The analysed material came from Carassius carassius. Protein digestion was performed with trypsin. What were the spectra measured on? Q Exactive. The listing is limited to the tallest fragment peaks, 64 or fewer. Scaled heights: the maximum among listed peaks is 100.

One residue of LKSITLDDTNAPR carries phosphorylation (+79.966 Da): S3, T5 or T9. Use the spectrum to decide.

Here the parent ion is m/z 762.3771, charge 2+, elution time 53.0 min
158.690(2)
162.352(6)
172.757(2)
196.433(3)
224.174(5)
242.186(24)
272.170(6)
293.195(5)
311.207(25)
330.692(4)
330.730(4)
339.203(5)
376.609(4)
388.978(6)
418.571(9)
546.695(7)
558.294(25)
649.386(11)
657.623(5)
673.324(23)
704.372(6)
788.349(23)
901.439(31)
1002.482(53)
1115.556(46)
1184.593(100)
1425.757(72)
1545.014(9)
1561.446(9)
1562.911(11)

With the modification on S3 there is a fit to y9 at 1002.482 and y10 at 1115.556; with it on T5 there is not. The observation of y8 at 901.439, y9 at 1002.482 and y10 at 1115.556 is consistent with S3 and inconsistent with T9. The modification resides on S3; written in full, LKS[Phospho]ITLDDTNAPR.

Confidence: 0.99
Assigned peaks: y2 (272.170), y5 (558.294), y6 (673.324), y7 (788.349), y8 (901.439), y9 (1002.482), y10 (1115.556), b2 (242.186), y11-H3PO4 (1184.593), b2-H2O (224.174), b3-H3PO4 (311.207)